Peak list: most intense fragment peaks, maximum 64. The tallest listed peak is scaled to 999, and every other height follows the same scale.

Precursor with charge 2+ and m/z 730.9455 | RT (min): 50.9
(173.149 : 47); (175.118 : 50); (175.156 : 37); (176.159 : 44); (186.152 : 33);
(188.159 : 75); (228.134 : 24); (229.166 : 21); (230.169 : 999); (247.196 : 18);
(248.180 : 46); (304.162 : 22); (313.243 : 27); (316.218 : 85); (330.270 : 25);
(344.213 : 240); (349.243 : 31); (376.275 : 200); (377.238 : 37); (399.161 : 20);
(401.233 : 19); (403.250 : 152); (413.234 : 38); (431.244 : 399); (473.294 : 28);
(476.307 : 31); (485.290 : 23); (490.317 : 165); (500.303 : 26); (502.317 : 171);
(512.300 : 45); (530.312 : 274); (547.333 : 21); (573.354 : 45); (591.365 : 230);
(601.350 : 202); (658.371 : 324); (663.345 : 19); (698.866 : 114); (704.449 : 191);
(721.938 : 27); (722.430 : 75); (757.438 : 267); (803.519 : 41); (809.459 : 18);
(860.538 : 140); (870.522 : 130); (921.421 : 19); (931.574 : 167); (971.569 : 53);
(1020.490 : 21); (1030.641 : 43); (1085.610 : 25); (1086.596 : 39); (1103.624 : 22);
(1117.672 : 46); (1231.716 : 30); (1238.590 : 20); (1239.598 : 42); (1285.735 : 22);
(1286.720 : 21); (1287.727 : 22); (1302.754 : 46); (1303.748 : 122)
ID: [TMT6plex]-NSVAGVLTNK[TMT6plex]
ID confidence: very high, 99%
Not ruled out: none
Formula: C58[13C]8H115N15[15N]2O19; Theoretical neutral mass: 1459.8764 Da; Matched intensity: 80%; Bond coverage: 9 of 9; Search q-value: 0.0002; Protein's organism: Mus musculus; Precursor neutral mass: 1459.876 Da; Order taken from the database: none
Interpreted peaks: {"internal VAG": 228.134, "intact tag": 230.169, "a1": 316.218, "b1": 344.213, "y1": 376.275, "a2": 403.250, "b2-H2O": 413.234, "b2": 431.244, "y2-NH3": 473.294, "y2": 490.317, "a3": 502.317, "b3-H2O": 512.300, "b3": 530.312, "y3-H2O": 573.354, "y3": 591.365, "b4": 601.350, "b5": 658.371, "y4": 704.449, "prec-H2O 2+": 721.938, "prec-NH3 2+": 722.430, "b6": 757.438, "y5": 803.519, "y6": 860.538, "b7": 870.522, "y7": 931.574, "b8": 971.569, "y8": 1030.641, "b9": 1085.610, "y9": 1117.672}

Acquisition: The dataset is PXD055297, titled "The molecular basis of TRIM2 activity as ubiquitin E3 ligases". Species in the dataset: Homo sapiens and Mus musculus. Recorded for this sample: method: TMT isobaric labelling, high pH reversed-phase fractionation, nanoLC-MS/MS DDA; fraction: fraction 3. Cleaved with trypsin. Frag. method: HCD.